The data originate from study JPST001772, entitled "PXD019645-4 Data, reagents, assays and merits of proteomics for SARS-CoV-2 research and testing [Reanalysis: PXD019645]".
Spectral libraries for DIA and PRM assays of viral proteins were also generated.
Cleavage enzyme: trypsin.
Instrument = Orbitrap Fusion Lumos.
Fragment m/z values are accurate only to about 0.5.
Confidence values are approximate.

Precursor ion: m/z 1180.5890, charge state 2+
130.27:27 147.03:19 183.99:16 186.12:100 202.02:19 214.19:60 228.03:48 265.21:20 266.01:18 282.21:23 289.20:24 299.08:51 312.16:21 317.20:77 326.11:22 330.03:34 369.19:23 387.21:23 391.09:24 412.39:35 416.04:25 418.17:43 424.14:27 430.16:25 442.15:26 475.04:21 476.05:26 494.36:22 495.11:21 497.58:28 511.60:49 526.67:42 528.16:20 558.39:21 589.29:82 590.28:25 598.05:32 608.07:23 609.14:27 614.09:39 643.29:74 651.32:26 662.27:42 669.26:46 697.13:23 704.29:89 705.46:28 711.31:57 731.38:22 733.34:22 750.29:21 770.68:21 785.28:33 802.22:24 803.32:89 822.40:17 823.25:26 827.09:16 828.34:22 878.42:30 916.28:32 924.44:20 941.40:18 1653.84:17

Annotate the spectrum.
147.03 [y1 +K] | 317.20 [y3 +AV] | 418.17 [y4 +T] | 589.29 [y6 +NG] | 704.29 [y7 +D] | 803.32 [y8 +V] | 214.19 [b2 +NV] | 416.04 [b4 +DS] | 643.29 [b6 +NL] | 828.34 [b8 +AN] | 941.40 [b9 +L] | 228.03 [y2-H2O] | 299.08 [y3-H2O] | 312.16 [b3-NH3] | 697.13 [b7-NH3] | 924.44 [b9-NH3] | 186.12 [a2] | 916.28 [y17²⁺ or y9] | 590.28 [y6 13C] | 705.46 [y7 13C]

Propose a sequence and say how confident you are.
NVDSNLANLIM[Oxidation]NEIVDNGTAVK 99%

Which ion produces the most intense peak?
What appears at m/z 186.12 is a2, namely the first 2 residues (NV), charge 1+, minus CO.

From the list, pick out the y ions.
y1, y3, y4, y6, y7 and y8.

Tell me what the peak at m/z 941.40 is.
The ion at m/z 941.40 is b9, corresponding to the first 9 residues (NVDSNLANL), charge 1+.

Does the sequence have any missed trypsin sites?
Zero.